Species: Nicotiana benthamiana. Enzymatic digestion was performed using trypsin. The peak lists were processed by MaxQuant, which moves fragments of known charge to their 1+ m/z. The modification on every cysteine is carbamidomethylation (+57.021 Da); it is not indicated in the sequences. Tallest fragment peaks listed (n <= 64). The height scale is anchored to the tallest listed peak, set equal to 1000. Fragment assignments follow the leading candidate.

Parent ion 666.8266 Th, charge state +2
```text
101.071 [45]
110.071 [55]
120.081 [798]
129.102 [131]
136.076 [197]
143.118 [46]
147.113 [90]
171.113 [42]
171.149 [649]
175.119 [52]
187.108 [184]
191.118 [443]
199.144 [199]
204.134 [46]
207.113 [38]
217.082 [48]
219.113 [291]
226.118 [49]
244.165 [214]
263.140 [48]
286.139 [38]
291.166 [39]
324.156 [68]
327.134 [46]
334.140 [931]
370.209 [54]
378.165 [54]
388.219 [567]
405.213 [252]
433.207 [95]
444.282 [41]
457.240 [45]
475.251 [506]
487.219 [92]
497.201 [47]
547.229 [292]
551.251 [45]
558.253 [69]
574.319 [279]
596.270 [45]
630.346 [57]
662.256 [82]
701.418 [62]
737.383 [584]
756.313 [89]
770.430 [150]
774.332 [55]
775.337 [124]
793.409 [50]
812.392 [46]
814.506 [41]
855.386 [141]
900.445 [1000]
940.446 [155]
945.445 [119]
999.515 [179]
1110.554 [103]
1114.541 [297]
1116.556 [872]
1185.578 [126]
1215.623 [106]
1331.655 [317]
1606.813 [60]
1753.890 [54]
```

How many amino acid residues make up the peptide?
12 amino acid residues.

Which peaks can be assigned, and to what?
F immonium at 120.081, y1-H2O+ at 129.102, Y immonium at 136.076, y1+ at 147.113, y2-NH3+ at 187.108, a2+ at 191.118, y2+ at 204.134, b2+ at 219.113, internal-VY at 263.140, internal-ADV at 286.139, y3+ at 291.166, internal-YY at 327.134, b3+ at 334.140, y4-H2O+ at 370.209, internal-DVY at 378.165, y4+ at 388.219, a4+ at 405.213, b4+ at 433.207, y5-H2O+ at 457.240, y5+ at 475.251, y6+ at 574.319, b5+ at 596.270, y7+ at 737.383, y8+ at 900.445, y9+ at 999.515, y10+ at 1114.541, y11+ at 1185.578

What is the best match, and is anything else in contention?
{"FADVYYVSPSGK": "99%"}

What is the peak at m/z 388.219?
m/z 388.219 represents y4+, namely the last 4 residues (PSGK), charge 1+.